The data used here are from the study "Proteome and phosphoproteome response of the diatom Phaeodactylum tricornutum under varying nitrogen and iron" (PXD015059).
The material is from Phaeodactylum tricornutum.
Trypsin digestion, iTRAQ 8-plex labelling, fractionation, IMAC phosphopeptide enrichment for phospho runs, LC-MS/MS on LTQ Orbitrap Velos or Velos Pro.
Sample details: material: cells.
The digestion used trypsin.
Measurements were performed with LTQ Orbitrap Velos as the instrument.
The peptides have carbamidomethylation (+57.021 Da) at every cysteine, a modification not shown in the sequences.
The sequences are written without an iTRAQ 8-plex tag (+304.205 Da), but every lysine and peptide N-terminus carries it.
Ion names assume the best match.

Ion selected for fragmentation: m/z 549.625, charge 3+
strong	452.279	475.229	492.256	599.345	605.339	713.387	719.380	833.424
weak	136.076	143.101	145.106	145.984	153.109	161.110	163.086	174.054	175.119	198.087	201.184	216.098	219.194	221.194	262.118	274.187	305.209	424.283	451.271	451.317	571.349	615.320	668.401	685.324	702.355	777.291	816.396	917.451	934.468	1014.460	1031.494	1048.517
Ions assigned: {"y1": 175.119, "int NT-18": 198.087, "int NT": 216.098, "int FN": 262.118, "y2": 274.187, "cleaved tag": 305.209, "a1": 424.283, "b1": 452.279, "y3-17": 475.229, "y3": 492.256, "a2": 571.349, "b2": 599.345, "y4": 605.339, "y5-17": 702.355, "b3": 713.387, "y5": 719.380, "y6-17": 816.396, "y6": 833.424, "y7-17": 917.451, "y7": 934.468, "y8-17": 1031.494, "y8": 1048.517}
Candidates:
#1 FFNTNNLW[Dioxidation]VR - high
Modified residues: dioxidation on W8
Elemental formula: C69[13C]7H111N20[15N]O20
Calculated mass: 1645.8519 Da
Cleavages seen: 9 of 9
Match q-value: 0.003
From protein: UDP-Glucose-Pyrophosphorylase/Phosphoglucomutase (UGP/PGM, B7GE51)
Position in protein: 282-291
Organism: Phaeodactylum tricornutum